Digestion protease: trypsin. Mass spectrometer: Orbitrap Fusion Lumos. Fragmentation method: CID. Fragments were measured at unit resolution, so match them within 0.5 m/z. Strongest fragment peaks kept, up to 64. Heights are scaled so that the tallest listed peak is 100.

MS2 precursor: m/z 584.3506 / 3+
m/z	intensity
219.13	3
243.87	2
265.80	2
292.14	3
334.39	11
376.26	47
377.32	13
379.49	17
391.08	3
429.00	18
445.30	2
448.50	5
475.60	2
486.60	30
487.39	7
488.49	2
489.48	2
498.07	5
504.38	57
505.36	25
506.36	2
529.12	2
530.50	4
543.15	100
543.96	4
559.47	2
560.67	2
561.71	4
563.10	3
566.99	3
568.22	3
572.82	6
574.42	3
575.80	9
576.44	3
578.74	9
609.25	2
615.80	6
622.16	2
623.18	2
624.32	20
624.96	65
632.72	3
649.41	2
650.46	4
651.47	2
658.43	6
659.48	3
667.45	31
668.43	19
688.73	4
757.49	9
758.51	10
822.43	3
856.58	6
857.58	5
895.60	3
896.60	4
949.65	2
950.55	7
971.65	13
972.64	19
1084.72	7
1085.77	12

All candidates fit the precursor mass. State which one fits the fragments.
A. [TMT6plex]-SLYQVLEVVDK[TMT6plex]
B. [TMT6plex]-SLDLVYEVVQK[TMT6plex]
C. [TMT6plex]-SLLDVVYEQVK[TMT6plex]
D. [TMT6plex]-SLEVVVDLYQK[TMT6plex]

Answer: D
Per candidate, the matched b and y ions number 1 for A, 5 for B, 9 for C and 14 for D.

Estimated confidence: 99%
Annotation: 543.15 = b8++, 504.38 = y2, 376.26 = y1, 667.45 = y3, 486.60 = b7++, 505.36 = y2 13C, 624.32 = b9++, 429.00 = b6++, 379.49 = b5++, 971.65 = b7, 377.32 = y1 13C, 334.39 = y3++, 578.74 = precursor-H2O+++, 757.49 = b5, 1084.72 = b8, 658.43 = b4, 856.58 = b6, 498.07 = y6++, 448.50 = y5++, 650.46 = y3-NH3, 895.60 = y5, 659.48 = b4 13C, 651.47 = y3-NH3 13C, 649.41 = y3-H2O, 559.47 = b3